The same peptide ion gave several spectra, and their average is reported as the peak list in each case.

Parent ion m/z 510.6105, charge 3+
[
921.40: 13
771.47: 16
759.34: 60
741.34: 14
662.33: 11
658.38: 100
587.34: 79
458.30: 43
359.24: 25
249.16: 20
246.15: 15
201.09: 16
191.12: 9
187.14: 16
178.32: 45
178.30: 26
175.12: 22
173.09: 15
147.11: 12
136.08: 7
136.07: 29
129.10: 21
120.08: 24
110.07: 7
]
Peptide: N[Deamidated]KVTDAEIAEVLAR
Est. probability: 0.99
Modified residues: deamidation on N1; Elemental formula: C65H112N18O24; Monoisotopic mass: 1528.8097 Da; Intensity explained: 63%; Backbone bonds with an ion: 7 of 13; Protein's organism: Escherichia coli; Stretches of unproven order: N1-E7
Interpreted peaks: 173.09 is int(AE-CO); 175.12 is y1; 201.09 is int(AE); 246.15 is y2; 359.24 is y3; 458.30 is y4; 587.34 is y5; 658.38 is y6; 741.34 is b7-H2O; 759.34 is b7; 771.47 is y7

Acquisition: Species sampled: Escherichia coli. The technique used to fragment the peptides was HCD.